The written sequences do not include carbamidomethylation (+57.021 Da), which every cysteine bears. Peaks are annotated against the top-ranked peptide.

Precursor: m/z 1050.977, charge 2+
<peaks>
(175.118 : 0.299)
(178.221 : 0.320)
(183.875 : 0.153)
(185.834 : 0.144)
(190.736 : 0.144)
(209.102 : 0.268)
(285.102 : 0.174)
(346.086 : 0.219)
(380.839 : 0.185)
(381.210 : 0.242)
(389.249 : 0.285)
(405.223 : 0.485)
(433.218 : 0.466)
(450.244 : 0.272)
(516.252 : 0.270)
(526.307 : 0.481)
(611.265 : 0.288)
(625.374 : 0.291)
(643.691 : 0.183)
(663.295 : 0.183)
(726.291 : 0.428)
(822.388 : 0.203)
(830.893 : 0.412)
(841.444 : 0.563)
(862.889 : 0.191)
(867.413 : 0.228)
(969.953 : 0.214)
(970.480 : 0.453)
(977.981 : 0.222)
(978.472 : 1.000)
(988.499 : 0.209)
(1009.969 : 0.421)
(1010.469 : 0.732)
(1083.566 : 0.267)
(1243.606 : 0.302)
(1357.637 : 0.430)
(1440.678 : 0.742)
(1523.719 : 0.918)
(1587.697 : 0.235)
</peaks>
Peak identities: 175.118 (y1 +R) | 389.249 (y3 +TL) | 526.307 (y4 +H) | 625.374 (y5 +V) | 841.444 (y7 +SE) | 970.480 (y8 +E) | 1083.566 (y9 +L) | 1243.606 (y10 +C) | 1357.637 (y11 +N) | 450.244 (b4) | 1440.678 (y12-CH4SO) | 433.218 (b4-NH3) | 726.291 (b6-H2O)
Candidate: QLAHM[Oxidation]M[Oxidation]NCLESEVHTLR - 99%
Modified residues: oxidation on M5 and oxidation on M6 | Formula: C85H141N27O29S3 | Calculated monoisotopic mass: 2099.9551 Da | Explained intensity: 39% | Bonds covered: 10 of 16 | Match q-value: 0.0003 | Protein: Carbamoyl-phosphate synthase, large subunit (carB, A5FNT7) | Precursor neutral mass: 2099.939 Da | Order not fixed by the main ion series: Q1-H4, S11-E12, T15-L16

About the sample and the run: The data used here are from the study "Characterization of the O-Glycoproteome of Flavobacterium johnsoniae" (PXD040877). Species of origin: Flavobacterium johnsoniae UW101. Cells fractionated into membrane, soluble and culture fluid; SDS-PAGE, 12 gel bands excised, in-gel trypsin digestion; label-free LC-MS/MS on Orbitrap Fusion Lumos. The sample: strain: UW101; material: soluble fraction; extract: SDS-PAGE gel bands, trypsin digest. Digested with trypsin. Analysis was carried out on Orbitrap Fusion Lumos.